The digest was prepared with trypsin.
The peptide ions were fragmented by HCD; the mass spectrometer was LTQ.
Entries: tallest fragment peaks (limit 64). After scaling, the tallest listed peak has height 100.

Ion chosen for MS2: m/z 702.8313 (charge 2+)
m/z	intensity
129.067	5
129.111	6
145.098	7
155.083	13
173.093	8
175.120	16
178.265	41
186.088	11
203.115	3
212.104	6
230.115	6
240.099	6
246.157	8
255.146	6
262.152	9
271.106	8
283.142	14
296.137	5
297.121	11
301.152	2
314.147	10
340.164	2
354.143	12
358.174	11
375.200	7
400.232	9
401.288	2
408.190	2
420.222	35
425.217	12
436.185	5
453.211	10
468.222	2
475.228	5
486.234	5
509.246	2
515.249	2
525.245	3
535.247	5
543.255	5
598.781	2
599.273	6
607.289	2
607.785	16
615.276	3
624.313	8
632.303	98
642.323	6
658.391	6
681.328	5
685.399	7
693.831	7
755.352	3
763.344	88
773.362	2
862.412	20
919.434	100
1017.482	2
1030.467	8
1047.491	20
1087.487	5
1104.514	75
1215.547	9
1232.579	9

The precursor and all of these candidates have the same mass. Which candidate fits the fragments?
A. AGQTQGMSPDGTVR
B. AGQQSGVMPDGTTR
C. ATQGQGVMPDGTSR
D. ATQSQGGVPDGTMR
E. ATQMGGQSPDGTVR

C, namely ATQGQGVMPDGTSR. Matching b and y ions: 8 for A, 2 for B, 18 for C, 7 for D and 5 for E.

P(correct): 99%
Marked peaks: a2 145.098 | b2-H2O 155.083 | b2 173.093 | y1 175.120 | internal QG 186.088 | internal TQ-H2O 212.104 | internal TQ 230.115 | y2 262.152 | b3-H2O 283.142 | b3 301.152 | internal QGQ 314.147 | b4-H2O 340.164 | b4 358.174 | y4 420.222 | b5-H2O 468.222 | b5 486.234 | y10-H2O++ 515.249 | b6-H2O 525.245 | y5 535.247 | b6 543.255 | y12-H2O++ 607.785 | y6-NH3 615.276 | b7-H2O 624.313 | y6 632.303 | b7 642.323 | precursor-H2O++ 693.831 | b8-H2O 755.352 | y7 763.344 | b8 773.362 | y8 862.412 | y9 919.434 | y10-NH3 1030.467 | y10 1047.491 | y11-NH3 1087.487 | y11 1104.514 | y12-NH3 1215.547 | y12 1232.579